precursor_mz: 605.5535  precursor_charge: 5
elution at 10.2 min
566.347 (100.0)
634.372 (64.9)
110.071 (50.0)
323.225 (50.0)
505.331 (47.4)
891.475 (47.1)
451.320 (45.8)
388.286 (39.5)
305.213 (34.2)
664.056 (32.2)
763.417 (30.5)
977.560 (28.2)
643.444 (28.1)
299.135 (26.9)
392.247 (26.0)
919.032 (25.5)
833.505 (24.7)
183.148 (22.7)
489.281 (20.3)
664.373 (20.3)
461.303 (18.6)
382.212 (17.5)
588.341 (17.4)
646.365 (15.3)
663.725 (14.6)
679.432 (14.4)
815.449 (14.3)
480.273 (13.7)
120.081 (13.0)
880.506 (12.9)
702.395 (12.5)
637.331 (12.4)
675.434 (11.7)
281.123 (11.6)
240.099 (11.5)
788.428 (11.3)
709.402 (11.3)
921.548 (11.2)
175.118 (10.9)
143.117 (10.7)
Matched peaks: 451.320 [y(1)], 566.347 [y(2)], 679.432 [y(3)], 880.506 [y(5)], 977.560 [y(6)], 489.281 [y(6) 2+], 392.247 [b(1)], 505.331 [b(2)], 634.372 [b(3)], 763.417 [b(4)], 891.475 [b(5)], 919.032 [b(11) 2+], 281.123 [internal-PSN-H2O], 299.135 [internal-PSN], 643.444 [internal-IK[TMTpro]P], 675.434 [internal-EIK[TMTpro]], 305.213 [tag ion]
Leading candidate: [TMTpro]-SIEEQLGTEIK[TMTpro]PIPSNIDK[TMTpro]
How sure: very high
Could also be: none
Mods: a TMTpro tag on the N-terminus, a TMTpro tag on K11 and a TMTpro tag on K19; Molecular formula: C116[13C]21H230N26[15N]6O42; Monoisotopic mass: 3022.7372 Da; Intensity explained: 56%; Backbone bonds with an ion: 11 of 18; Protein: Probable ATP-dependent RNA helicase DDX6 (DDX6, P26196); Location: 448-466; Species: Homo sapiens; Observed mass: 3022.731 Da; Order not fixed by the main ion series: L6-K11, P12-I13, S15-N16

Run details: Derived from Homo sapiens. Experimental condition: run type: fraction series; material: spinal cord tissue; extract: high-pH reversed-phase peptide fraction; fraction: 86. The digest was prepared with trypsin. Instrument: Orbitrap Astral (fragmentation by HCD).